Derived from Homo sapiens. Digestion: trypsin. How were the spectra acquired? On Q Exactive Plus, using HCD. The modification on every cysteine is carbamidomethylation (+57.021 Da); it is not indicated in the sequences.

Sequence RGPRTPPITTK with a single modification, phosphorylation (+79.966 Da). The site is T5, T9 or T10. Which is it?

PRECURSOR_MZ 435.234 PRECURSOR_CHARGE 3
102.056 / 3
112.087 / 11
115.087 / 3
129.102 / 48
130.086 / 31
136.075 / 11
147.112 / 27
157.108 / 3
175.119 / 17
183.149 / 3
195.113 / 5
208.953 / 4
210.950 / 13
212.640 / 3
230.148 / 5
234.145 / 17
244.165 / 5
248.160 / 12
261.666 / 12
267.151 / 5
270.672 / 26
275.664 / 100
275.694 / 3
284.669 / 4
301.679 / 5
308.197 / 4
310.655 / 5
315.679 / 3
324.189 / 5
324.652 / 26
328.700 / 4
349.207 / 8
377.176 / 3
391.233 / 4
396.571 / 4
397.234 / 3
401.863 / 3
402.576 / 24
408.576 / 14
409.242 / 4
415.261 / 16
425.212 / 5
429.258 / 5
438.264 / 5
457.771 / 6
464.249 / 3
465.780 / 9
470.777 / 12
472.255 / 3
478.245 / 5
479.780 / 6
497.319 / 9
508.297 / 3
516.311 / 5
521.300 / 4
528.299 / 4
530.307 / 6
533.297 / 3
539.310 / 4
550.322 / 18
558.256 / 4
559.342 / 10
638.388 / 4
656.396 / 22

The ions b5^2 at 324.652, y5 at 559.342 and y6 at 656.396 fit T5 and not T9. Checked against y2 at 248.160, b5^2 at 324.652 and y6 at 656.396: T5 fits, no fit for T10. T5 carries the modification: RGPRT[Phospho]PPITTK.

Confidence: 99%
Matched peaks: immonium R-17 112.087 | y1-18 129.102 | y1-17 130.086 | y1 147.112 | PP internal 195.113 | y2-18 230.148 | b4^2 234.145 | y2 248.160 | b5-98^2 275.664 | PPI internal 308.197 | b6-98^2 324.189 | b5^2 324.652 | y6^2 328.700 | y3 349.207 | precursor-98^3 402.576 | PPIT internal 409.242 | b8-98^2 429.258 | b8^2 478.245 | b9-98^2 479.780 | b10-98^2 530.307 | b5-98 550.322 | y5 559.342 | y6-18 638.388 | y6 656.396